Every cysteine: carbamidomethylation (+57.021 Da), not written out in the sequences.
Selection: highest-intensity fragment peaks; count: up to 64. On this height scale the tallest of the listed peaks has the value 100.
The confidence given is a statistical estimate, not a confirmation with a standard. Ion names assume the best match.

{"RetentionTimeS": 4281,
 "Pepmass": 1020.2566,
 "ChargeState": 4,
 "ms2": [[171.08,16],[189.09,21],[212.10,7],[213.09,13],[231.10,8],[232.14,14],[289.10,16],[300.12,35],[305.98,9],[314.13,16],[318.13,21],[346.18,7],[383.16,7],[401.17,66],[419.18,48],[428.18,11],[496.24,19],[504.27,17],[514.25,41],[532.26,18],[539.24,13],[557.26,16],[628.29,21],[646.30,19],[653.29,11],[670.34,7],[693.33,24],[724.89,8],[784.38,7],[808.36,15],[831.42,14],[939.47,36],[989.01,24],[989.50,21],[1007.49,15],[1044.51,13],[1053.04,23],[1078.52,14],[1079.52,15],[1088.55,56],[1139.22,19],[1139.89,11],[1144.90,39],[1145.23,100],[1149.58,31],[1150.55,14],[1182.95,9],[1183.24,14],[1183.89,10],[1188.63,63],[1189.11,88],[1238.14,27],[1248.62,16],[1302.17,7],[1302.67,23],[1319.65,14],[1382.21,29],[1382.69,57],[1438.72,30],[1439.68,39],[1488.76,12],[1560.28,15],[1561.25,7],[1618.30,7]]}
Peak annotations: 232.14 (y2 +GR) | 346.18 (y3 +N) | 693.33 (y6 +AFE) | 808.36 (y7 +D) | 1007.49 (y9 +AK) | 1078.52 (y10 +A) | 1149.58 (y11 +A) | 1248.62 (y12 +V) | 1319.65 (y13 +A) | 831.42 (y16(2+) +VDK) | 939.47 (y18(2+) +TD) | 989.01 (y19(2+) +V) | 1053.04 (y20(2+) +Q) | 1088.55 (y21(2+) +A) | 1188.63 (y23(2+) +SL) | 1238.14 (y24(2+) +V) | 1302.17 (y25(2+) +Q) | 1382.21 (y26(2+) +C) | 1438.72 (y27(2+) +I) | 1560.28 (y30(2+) +GSV) | 1144.90 (y33(3+) +PTD) | 189.09 (b2 +TS) | 318.13 (b3 +E) | 419.18 (b4 +T) | 532.26 (b5 +I) | 646.30 (b6 +N) | 989.50 (y9-18) | 1302.67 (y13-17) | 1044.51 (y20-17(2+)) | 171.08 (b2-18) | 300.12 (b3-18) | 401.17 (b4-18) | 514.25 (b5-18) | 628.29 (b6-18) | 504.27 (a5) | 212.10 (internal-NP) | 213.09 (internal-ET-18) | 231.10 (internal-ET) | 289.10 (internal-CQ) | 314.13 (internal-PTD) | 428.18 (internal-NPTD) | 557.26 (internal-PTDGSV) | 1079.52 (y10+i) | 1145.23 (y33(3+)+i)
Possible sequences:
  TSETINPTDGSVICQVSLAQVTDVDKAVAAAKDAFENGR: near certain
Modified residues: only the fixed ones
Formula: C171H281N49O64S
Calculated monoisotopic mass: 4076.9961 Da
Mass error: +0.3 ppm
Intensity explained: 75%
Bonds covered: 25 of 38
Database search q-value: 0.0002

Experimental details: The specimen is from Homo sapiens. Sample conditions: run type: fraction series; material: kidney cortex biopsy, pooled; fraction: gel slice 08. Proteolytic enzyme: trypsin. Tandem mass spectra were obtained on Q Exactive HF.